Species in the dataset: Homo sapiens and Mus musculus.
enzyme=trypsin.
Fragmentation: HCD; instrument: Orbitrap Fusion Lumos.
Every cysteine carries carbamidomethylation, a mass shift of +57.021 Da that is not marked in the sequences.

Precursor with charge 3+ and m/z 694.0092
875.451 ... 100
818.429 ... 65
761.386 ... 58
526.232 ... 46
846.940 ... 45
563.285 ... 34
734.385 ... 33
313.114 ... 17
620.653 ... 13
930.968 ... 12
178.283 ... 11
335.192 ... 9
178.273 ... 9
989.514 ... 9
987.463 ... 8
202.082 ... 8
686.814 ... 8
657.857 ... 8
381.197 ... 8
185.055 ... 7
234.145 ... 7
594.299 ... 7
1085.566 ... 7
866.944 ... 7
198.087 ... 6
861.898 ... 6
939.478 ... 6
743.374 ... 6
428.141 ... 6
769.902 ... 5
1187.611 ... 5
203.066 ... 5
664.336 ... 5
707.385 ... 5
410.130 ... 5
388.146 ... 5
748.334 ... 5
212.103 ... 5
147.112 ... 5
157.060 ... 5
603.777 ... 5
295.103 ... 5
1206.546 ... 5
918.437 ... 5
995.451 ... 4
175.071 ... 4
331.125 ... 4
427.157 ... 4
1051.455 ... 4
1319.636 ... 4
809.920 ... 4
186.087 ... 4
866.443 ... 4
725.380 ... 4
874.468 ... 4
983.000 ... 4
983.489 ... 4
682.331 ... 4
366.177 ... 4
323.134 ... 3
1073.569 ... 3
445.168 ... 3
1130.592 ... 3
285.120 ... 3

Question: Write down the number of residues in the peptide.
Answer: It contains 20 residues.

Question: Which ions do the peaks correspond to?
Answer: y1 147.112 | a2 175.071 | b2-H2O 185.055 | internal-QG 186.087 | b2 203.066 | internal-PN 212.103 | y2 234.145 | b3-H2O 313.114 | b3 331.125 | y3 335.192 | y7²⁺ 381.197 | b4 388.146 | b5-H2O 427.157 | b5-NH3 428.141 | b5 445.168 | y5 563.285 | internal-PREPN 594.299 | b12²⁺ 603.777 | y6 664.336 | internal-PREPNL 707.385 | y13-H2O²⁺ 725.380 | y13²⁺ 734.385 | y7-H2O 743.374 | y7 761.386 | y14²⁺ 769.902 | y15-NH3²⁺ 809.920 | y15²⁺ 818.429 | y16²⁺ 846.940 | y17-H2O²⁺ 866.443 | y17-NH3²⁺ 866.944 | y8 874.468 | y17²⁺ 875.451 | y18-NH3²⁺ 930.968 | y18²⁺ 939.478 | y19²⁺ 983.000 | b10 995.451 | y10 1085.566 | b12 1206.546 | b13 1319.636

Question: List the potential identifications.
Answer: N(deam)SQGGPAPREPNLPTPMTSK
Probability correct: 95%

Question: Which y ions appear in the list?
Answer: y1, y2, y3, y5, y6, y7, y8, y10, y13, y14, y15, y16, y17, y18 and y19.

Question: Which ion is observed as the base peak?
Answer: m/z 875.451, ion y17²⁺, the last 17 residues (GGPAPREPNLPTPMTSK), charge 2+.

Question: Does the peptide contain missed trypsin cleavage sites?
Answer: missed=1; after R9.